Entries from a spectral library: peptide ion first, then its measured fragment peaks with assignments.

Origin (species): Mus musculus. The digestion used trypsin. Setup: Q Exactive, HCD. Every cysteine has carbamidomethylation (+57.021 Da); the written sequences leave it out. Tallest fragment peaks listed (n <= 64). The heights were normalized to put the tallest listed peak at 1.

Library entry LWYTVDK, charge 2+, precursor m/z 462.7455
m/z = 68.876 h = 0.03, m/z = 68.880 h = 0.14,
m/z = 69.480 h = 0.04, m/z = 70.066 h = 0.04,
m/z = 72.082 h = 0.04 ion = imm(V), m/z = 84.082 h = 0.04 ion = imm(K-NH3),
m/z = 85.012 h = 0.05, m/z = 86.097 h = 1.00 ion = imm(L/I),
m/z = 92.017 h = 0.09, m/z = 110.072 h = 0.02,
m/z = 113.108 h = 0.02, m/z = 115.022 h = 0.03,
m/z = 120.082 h = 0.04, m/z = 123.989 h = 0.04,
m/z = 129.103 h = 0.08 ion = y1-H2O+, m/z = 130.065 h = 0.05,
m/z = 130.087 h = 0.04 ion = y1-NH3+, m/z = 132.081 h = 0.11,
m/z = 134.994 h = 0.04, m/z = 136.076 h = 0.14 ion = imm(Y),
m/z = 141.091 h = 0.01, m/z = 141.103 h = 0.81,
m/z = 142.033 h = 0.10, m/z = 146.028 h = 0.19,
m/z = 147.113 h = 0.12 ion = y1+, m/z = 159.092 h = 0.11 ion = imm(W),
m/z = 160.043 h = 0.09, m/z = 169.135 h = 0.03,
m/z = 170.060 h = 0.02, m/z = 173.129 h = 0.04 ion = int(TV-CO),
m/z = 174.004 h = 0.04, m/z = 176.020 h = 0.06,
m/z = 177.999 h = 0.05, m/z = 187.087 h = 0.23,
m/z = 192.015 h = 0.16, m/z = 201.124 h = 0.02 ion = int(TV),
m/z = 209.971 h = 0.02, m/z = 226.120 h = 0.02,
m/z = 227.155 h = 0.03, m/z = 233.042 h = 0.06,
m/z = 237.124 h = 0.03 ion = int(YT-CO), m/z = 244.131 h = 0.03 ion = y2-H2O+,
m/z = 247.108 h = 0.06 ion = int(YT-H2O), m/z = 255.151 h = 0.02,
m/z = 262.140 h = 0.28 ion = y2+, m/z = 265.015 h = 0.04,
m/z = 265.119 h = 0.08 ion = int(YT), m/z = 272.176 h = 0.43 ion = a2+,
m/z = 283.025 h = 0.22, m/z = 300.171 h = 0.29 ion = b2+,
m/z = 316.152 h = 0.02 ion = int(TVD), m/z = 322.156 h = 0.03 ion = int(WY-CO),
m/z = 346.177 h = 0.07, m/z = 350.152 h = 0.03 ion = int(WY),
m/z = 361.209 h = 0.20 ion = y3+, m/z = 397.690 h = 0.05 ion = y6-NH3++,
m/z = 444.248 h = 0.02 ion = y4-H2O+, m/z = 451.200 h = 0.01 ion = int(WYT),
m/z = 479.214 h = 0.07 ion = int(YTVD), m/z = 607.312 h = 0.07 ion = y5-H2O+,
m/z = 625.320 h = 0.67 ion = y5+, m/z = 625.429 h = 0.01,
m/z = 729.394 h = 0.01, m/z = 811.400 h = 0.08 ion = y6+
Confidence in the match: very strong

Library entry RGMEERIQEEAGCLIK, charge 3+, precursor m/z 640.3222
m/z = 136.076 h = 0.28, m/z = 147.113 h = 0.72 ion = y1+,
m/z = 159.092 h = 0.11, m/z = 173.129 h = 0.12,
m/z = 175.119 h = 0.16, m/z = 183.113 h = 0.09,
m/z = 185.165 h = 0.61, m/z = 197.128 h = 0.10,
m/z = 201.124 h = 0.17, m/z = 210.025 h = 0.13,
m/z = 213.160 h = 0.21, m/z = 215.139 h = 0.61,
m/z = 243.134 h = 0.54, m/z = 258.160 h = 0.13,
m/z = 260.198 h = 0.43 ion = y2+, m/z = 272.172 h = 0.11,
m/z = 314.171 h = 0.18, m/z = 441.741 h = 0.16,
m/z = 474.214 h = 0.10 ion = b4+, m/z = 518.233 h = 0.09,
m/z = 536.782 h = 0.15, m/z = 554.300 h = 0.30,
m/z = 563.320 h = 0.12, m/z = 565.278 h = 0.10 ion = b9++,
m/z = 620.640 h = 0.10, m/z = 621.296 h = 0.11,
m/z = 629.804 h = 0.20 ion = b10++, m/z = 631.819 h = 0.09,
m/z = 634.329 h = 0.14 ion = parent-H2O+++, m/z = 634.657 h = 0.20 ion = parent-NH3+++,
m/z = 634.979 h = 0.13, m/z = 635.309 h = 0.17,
m/z = 665.319 h = 0.15 ion = b11++, m/z = 693.825 h = 0.29 ion = b12++,
m/z = 702.342 h = 0.10, m/z = 723.373 h = 0.15 ion = y12++,
m/z = 728.334 h = 0.31, m/z = 745.418 h = 0.12,
m/z = 748.865 h = 0.11, m/z = 759.849 h = 0.12,
m/z = 773.841 h = 0.95 ion = b13++, m/z = 810.411 h = 0.46,
m/z = 816.386 h = 0.71, m/z = 822.411 h = 0.15,
m/z = 828.420 h = 0.22, m/z = 830.385 h = 1.00 ion = b14++,
m/z = 872.927 h = 0.24 ion = y15-H2O++, m/z = 882.460 h = 0.12,
m/z = 886.928 h = 0.60 ion = b15++, m/z = 893.380 h = 0.23,
m/z = 935.462 h = 0.11, m/z = 936.470 h = 0.23,
m/z = 963.423 h = 0.10, m/z = 964.411 h = 0.21,
m/z = 965.430 h = 0.09, m/z = 967.482 h = 0.27,
m/z = 1021.464 h = 0.21, m/z = 1028.962 h = 0.25,
m/z = 1034.459 h = 0.18, m/z = 1035.454 h = 0.83,
m/z = 1047.523 h = 0.13 ion = y9+, m/z = 1064.510 h = 0.13,
m/z = 1065.507 h = 0.49, m/z = 1164.494 h = 0.23
Confidence in the match: very strong

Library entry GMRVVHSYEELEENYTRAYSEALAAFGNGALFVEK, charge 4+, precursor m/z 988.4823
m/z = 276.156 h = 0.12 ion = y2+, m/z = 288.120 h = 0.13 ion = int(SEA),
m/z = 298.176 h = 0.17, m/z = 375.225 h = 0.17 ion = y3+,
m/z = 416.299 h = 0.07, m/z = 522.295 h = 0.20 ion = y4+,
m/z = 594.775 h = 0.21 ion = b10++, m/z = 635.375 h = 0.11 ion = y5+,
m/z = 651.325 h = 0.12 ion = b11++, m/z = 651.817 h = 0.12,
m/z = 715.841 h = 0.18 ion = b12++, m/z = 722.344 h = 0.27 ion = b18+++,
m/z = 763.434 h = 0.18 ion = y7+, m/z = 776.694 h = 0.16 ion = b19+++,
m/z = 780.372 h = 0.12 ion = b13++, m/z = 799.711 h = 0.12,
m/z = 805.710 h = 0.14 ion = b20+++, m/z = 837.391 h = 0.14 ion = b14++,
m/z = 842.720 h = 0.44, m/z = 848.725 h = 0.33 ion = b21+++,
m/z = 849.059 h = 0.62 ion = b21+++ iso1, m/z = 853.459 h = 0.15,
m/z = 866.412 h = 0.07, m/z = 866.730 h = 0.22,
m/z = 872.403 h = 0.70 ion = b22+++, m/z = 877.485 h = 0.29 ion = y8+,
m/z = 918.918 h = 0.13 ion = b15++, m/z = 930.224 h = 0.14,
m/z = 930.474 h = 0.15 ion = b8+, m/z = 934.109 h = 0.16,
m/z = 934.501 h = 1.00 ion = y9+, m/z = 936.495 h = 0.12,
m/z = 945.510 h = 0.07, m/z = 946.003 h = 0.13,
m/z = 998.156 h = 0.07, m/z = 1023.544 h = 0.13,
m/z = 1047.499 h = 0.17 ion = b17++, m/z = 1067.075 h = 0.13,
m/z = 1067.563 h = 0.18, m/z = 1081.568 h = 0.84 ion = y10+,
m/z = 1083.005 h = 0.12 ion = b18++, m/z = 1083.510 h = 0.39,
m/z = 1091.561 h = 0.16, m/z = 1100.503 h = 0.07,
m/z = 1152.604 h = 0.59 ion = y11+, m/z = 1154.603 h = 0.13,
m/z = 1164.543 h = 0.48 ion = b19++, m/z = 1179.608 h = 0.07,
m/z = 1183.597 h = 0.14, m/z = 1206.617 h = 0.18 ion = y12-NH3+,
m/z = 1211.952 h = 0.69, m/z = 1223.642 h = 0.36 ion = y12+,
m/z = 1224.627 h = 0.22, m/z = 1245.624 h = 0.17,
m/z = 1262.659 h = 0.23, m/z = 1272.591 h = 0.31 ion = b21++,
m/z = 1279.661 h = 0.14, m/z = 1308.106 h = 0.96 ion = b22++,
m/z = 1311.656 h = 0.07, m/z = 1364.650 h = 0.21 ion = b23++,
m/z = 1400.167 h = 0.16 ion = b24++, m/z = 1435.679 h = 0.25 ion = b25++,
m/z = 1496.226 h = 0.21, m/z = 1496.750 h = 0.26
Confidence in the match: very strong

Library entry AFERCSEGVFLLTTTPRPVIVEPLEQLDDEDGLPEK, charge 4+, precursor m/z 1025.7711
m/z = 340.188 h = 0.09 ion = int(EPL), m/z = 373.209 h = 0.79 ion = y3+,
m/z = 468.248 h = 0.11 ion = int(PLEQ), m/z = 543.313 h = 0.08 ion = y5+,
m/z = 592.266 h = 0.09 ion = b10++, m/z = 648.807 h = 0.06 ion = b11++,
m/z = 649.307 h = 0.08 ion = b11++ iso1, m/z = 705.347 h = 0.09 ion = b12++,
m/z = 747.050 h = 0.03, m/z = 747.389 h = 0.06,
m/z = 755.873 h = 0.07 ion = b13++, m/z = 787.401 h = 0.04,
m/z = 788.395 h = 0.04, m/z = 790.880 h = 0.04 ion = y14-NH3++,
m/z = 799.384 h = 0.24 ion = y14++, m/z = 847.912 h = 0.06 ion = b15-H2O++,
m/z = 902.411 h = 0.11 ion = y8+, m/z = 906.104 h = 0.04,
m/z = 975.234 h = 0.03, m/z = 983.498 h = 0.04 ion = b17++,
m/z = 993.569 h = 0.04, m/z = 1016.477 h = 0.07,
m/z = 1017.440 h = 0.41 ion = y9+, m/z = 1028.536 h = 0.03 ion = b27+++,
m/z = 1028.883 h = 0.03, m/z = 1036.456 h = 0.08 ion = b9+,
m/z = 1037.438 h = 0.04, m/z = 1042.046 h = 0.03,
m/z = 1060.488 h = 0.03, m/z = 1081.556 h = 0.06 ion = b19++,
m/z = 1094.582 h = 0.03, m/z = 1129.580 h = 0.03 ion = b20-NH3++,
m/z = 1130.519 h = 0.17 ion = y10+, m/z = 1138.099 h = 0.14 ion = b20++,
m/z = 1149.222 h = 0.08, m/z = 1173.633 h = 0.04,
m/z = 1175.607 h = 0.15, m/z = 1177.590 h = 0.03,
m/z = 1182.901 h = 0.04, m/z = 1183.554 h = 0.13,
m/z = 1187.649 h = 0.27 ion = b21++, m/z = 1193.586 h = 0.03,
m/z = 1206.584 h = 0.08, m/z = 1230.598 h = 0.09,
m/z = 1238.662 h = 0.06, m/z = 1241.569 h = 0.04 ion = y11-NH3+,
m/z = 1251.592 h = 0.03, m/z = 1252.165 h = 1.00 ion = b22++,
m/z = 1257.591 h = 0.03, m/z = 1258.579 h = 0.04 ion = y11+,
m/z = 1296.189 h = 0.03, m/z = 1296.627 h = 0.12,
m/z = 1343.225 h = 0.03, m/z = 1346.698 h = 0.04,
m/z = 1357.226 h = 0.13 ion = b24++, m/z = 1358.698 h = 0.08,
m/z = 1385.679 h = 0.03, m/z = 1387.620 h = 0.12 ion = y12+,
m/z = 1421.753 h = 0.17 ion = b25++, m/z = 1486.286 h = 0.04,
m/z = 1500.713 h = 0.04 ion = y13+, m/z = 1542.811 h = 0.07,
m/z = 1597.769 h = 0.11 ion = y14+, m/z = 1712.839 h = 0.03 ion = b15+
Confidence in the match: very strong